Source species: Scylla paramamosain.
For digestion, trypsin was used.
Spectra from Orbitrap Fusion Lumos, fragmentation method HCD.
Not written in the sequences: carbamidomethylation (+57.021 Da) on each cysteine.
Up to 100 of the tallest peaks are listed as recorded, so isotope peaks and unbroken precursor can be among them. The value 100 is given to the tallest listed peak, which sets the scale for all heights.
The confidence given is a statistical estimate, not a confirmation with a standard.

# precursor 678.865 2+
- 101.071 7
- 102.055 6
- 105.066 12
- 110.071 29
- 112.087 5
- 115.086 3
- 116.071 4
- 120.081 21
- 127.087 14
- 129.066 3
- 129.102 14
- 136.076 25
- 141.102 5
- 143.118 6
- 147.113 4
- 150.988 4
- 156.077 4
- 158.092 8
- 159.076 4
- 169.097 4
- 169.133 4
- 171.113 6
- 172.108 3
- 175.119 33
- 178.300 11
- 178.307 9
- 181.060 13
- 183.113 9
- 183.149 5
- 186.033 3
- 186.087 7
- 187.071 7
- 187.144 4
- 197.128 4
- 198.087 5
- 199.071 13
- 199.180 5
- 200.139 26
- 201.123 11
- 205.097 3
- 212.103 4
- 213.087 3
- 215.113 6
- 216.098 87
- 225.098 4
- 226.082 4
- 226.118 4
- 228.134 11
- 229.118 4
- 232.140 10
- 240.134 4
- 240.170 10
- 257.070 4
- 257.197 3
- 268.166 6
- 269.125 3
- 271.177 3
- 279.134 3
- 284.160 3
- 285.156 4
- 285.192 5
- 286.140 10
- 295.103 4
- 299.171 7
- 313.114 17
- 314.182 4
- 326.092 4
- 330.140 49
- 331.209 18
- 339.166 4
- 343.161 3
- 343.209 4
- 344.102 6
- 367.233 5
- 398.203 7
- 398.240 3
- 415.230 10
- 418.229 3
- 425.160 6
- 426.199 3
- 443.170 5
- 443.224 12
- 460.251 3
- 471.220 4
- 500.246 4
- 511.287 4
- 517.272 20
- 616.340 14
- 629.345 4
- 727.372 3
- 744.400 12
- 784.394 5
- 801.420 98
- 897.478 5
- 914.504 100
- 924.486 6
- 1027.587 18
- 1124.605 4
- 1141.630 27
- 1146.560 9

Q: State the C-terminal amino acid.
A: R, arginine.

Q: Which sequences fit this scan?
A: {"SQNIIGQVGEVGR": "99%"}

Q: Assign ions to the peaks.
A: 101.071 -> immonium Q | 102.055 -> immonium E | 112.087 -> immonium R-NH3 | 143.118 -> internal-IG-CO | 158.092 -> y1-NH3 | 159.076 -> internal-GE-CO | 171.113 -> internal-IG | 175.119 -> y1 | 186.087 -> internal-GQ | 187.071 -> internal-GE | 198.087 -> b2-H2O | 199.071 -> b2-NH3 | 200.139 -> internal-NI-CO | 201.123 -> internal-EV-CO | 215.113 -> y2-NH3 | 216.098 -> b2 | 228.134 -> internal-NI | 229.118 -> internal-EV | 232.140 -> y2 | 285.156 -> internal-GQV | 286.140 -> internal-VGE | 299.171 -> internal-IGQ | 313.114 -> b3-NH3 | 314.182 -> y3-NH3 | 330.140 -> b3 | 331.209 -> y3 | 343.161 -> internal-GEVG | 398.240 -> internal-NIIG | 415.230 -> a4 | 426.199 -> b4-NH3 | 443.224 -> b4 | 460.251 -> y4 | 500.246 -> y5-NH3 | 517.272 -> y5 | 616.340 -> y6 | 727.372 -> y7-NH3 | 744.400 -> y7 | 784.394 -> y8-NH3 | 801.420 -> y8 | 897.478 -> b9 | 914.504 -> y9 | 1027.587 -> y10 | 1124.605 -> y11-NH3 | 1141.630 -> y11

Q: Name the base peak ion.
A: m/z 914.504 corresponds to y9, i.e. the last 9 residues (IGQVGEVGR), charge 1+.

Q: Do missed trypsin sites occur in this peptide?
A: No missed sites.

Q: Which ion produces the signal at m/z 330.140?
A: At m/z 330.140: b3, corresponding to the first 3 residues (SQN), charge 1+.

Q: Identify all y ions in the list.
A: y1, y2, y3, y4, y5, y6, y7, y8, y9, y10 and y11.